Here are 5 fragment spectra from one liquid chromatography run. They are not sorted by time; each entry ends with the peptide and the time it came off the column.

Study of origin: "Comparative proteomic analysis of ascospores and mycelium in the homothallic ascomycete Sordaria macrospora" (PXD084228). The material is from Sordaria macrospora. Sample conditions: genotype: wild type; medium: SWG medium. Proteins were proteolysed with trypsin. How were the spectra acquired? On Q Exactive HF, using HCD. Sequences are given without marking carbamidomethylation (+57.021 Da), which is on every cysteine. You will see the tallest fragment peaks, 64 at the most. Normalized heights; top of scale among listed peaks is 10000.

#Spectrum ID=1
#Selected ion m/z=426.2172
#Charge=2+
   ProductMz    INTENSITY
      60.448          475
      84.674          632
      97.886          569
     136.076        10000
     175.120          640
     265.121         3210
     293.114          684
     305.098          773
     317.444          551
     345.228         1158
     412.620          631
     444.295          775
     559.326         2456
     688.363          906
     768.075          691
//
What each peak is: y1 175.120; y3 345.228; y4 444.295; y5 559.326; y6 688.363; b2 293.114; a2 265.121; imm(Y) 136.076
Peptide: YEDVVAR (very high)
Recorded at 16.2 min

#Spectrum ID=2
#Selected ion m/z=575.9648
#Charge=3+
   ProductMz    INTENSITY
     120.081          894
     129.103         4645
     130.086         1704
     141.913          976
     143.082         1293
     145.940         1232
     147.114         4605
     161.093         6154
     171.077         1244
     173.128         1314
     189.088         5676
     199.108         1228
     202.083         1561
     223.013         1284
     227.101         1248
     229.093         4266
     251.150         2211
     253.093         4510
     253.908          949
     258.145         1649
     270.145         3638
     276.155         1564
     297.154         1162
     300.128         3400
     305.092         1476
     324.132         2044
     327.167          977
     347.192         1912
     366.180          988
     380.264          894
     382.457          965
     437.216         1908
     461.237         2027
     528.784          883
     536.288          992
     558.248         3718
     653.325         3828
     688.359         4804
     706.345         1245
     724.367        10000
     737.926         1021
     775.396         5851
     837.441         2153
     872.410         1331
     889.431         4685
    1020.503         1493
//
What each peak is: y1 147.114; y2 276.155; y3 347.192; y4 461.237; y6 688.359; y7 775.396; y8 889.431; b2 189.088; b6 653.325; b6²⁺ 327.167; b7 724.367; b8 837.441; y1-H2O 129.103; y1-NH3 130.086; y2-H2O 258.145; y5-NH3 558.248; y8-NH3 872.410; b2-H2O 171.077; b3-H2O 270.145; b7-H2O 706.345; b10-H2O 1020.503; a2 161.093; internal-NS 202.083; internal-NN 229.093; internal-LH 251.150; internal-HD 253.093; internal-NNA 300.128; internal-HDA 324.132; internal-LHD 366.180; internal-LHDA 437.216
Peptide: TSVLHDALNSINNAEK (very high)
Recorded at 44.2 min

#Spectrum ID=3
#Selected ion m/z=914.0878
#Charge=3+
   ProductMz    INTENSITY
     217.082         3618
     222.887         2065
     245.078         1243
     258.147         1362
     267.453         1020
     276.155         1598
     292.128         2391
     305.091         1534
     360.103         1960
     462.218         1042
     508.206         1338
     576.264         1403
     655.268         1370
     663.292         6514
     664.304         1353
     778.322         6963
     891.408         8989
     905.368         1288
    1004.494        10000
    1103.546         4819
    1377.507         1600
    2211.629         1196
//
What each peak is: y2 276.155; y4 462.218; y5 576.264; y6 663.292; y7 778.322; y8 891.408; y9 1004.494; y10 1103.546; b2 217.082; b4 508.206; b5 655.268; b7 905.368; y2-H2O 258.147; internal-DE 245.078; internal-YQ 292.128; internal-DED 360.103
Peptide: TDYQFSYIDEDFLVLIDSNGEEK (very high)
Recorded at 84.6 min

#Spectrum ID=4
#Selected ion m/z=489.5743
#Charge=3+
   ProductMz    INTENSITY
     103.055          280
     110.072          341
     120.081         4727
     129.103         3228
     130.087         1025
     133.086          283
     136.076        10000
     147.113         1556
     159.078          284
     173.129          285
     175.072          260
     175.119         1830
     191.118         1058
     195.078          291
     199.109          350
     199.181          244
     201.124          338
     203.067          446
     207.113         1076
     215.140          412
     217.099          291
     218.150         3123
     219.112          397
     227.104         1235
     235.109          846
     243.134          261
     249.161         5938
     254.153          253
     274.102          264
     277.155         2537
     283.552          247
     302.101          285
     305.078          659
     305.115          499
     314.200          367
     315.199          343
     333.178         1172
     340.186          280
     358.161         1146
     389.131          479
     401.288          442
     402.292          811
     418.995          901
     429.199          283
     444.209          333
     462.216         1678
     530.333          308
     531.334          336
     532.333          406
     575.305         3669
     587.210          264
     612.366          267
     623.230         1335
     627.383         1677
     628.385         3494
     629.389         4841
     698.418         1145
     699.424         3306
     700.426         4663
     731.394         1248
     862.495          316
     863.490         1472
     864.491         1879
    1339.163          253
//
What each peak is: y1 147.113; y2 218.150; y3 333.178; y4 462.216; y5 575.305; y7 731.394; b2 235.109; b6 623.230; y1-H2O 129.103; y1-NH3 130.087; y2-NH3 201.124; y4-H2O 444.209; b2-H2O 217.099; a2 207.113; internal-SDA 274.102; internal-DAD 302.101; internal-IED 358.161; internal-SDAD 389.131; internal-IEDA 429.199; imm(F) 120.081
Peptide: FSSDADLGVIEDAK (very high)
Recorded at 43.6 min

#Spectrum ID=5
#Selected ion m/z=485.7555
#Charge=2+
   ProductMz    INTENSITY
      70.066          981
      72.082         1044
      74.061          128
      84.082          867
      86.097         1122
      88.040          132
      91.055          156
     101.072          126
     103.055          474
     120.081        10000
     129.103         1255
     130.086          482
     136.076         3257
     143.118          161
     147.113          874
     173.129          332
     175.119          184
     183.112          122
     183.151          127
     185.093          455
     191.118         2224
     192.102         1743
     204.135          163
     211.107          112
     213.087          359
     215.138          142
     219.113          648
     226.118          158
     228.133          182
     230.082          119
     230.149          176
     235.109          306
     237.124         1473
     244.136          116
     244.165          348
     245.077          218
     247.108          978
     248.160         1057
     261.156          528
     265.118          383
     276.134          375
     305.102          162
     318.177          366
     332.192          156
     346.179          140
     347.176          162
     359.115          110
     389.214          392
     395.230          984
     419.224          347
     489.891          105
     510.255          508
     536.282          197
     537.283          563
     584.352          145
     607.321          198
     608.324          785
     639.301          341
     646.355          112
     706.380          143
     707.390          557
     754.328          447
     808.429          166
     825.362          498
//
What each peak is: y1 147.113; y2 261.156; y3 332.192; y4 389.214; y5 536.282; y6 607.321; b2 265.118; y1-H2O 129.103; y1-NH3 130.086; b2-H2O 247.108; b3-H2O 346.179; a2 237.124; internal-AF-CO 191.118; internal-AF 219.113; internal-AFG 276.134; imm(V) 72.082; imm(T) 74.061; imm(K-NH3) 84.082; imm(F) 120.081; imm(Y) 136.076
Peptide: YTVAFGANK (very high)
Recorded at 23.9 min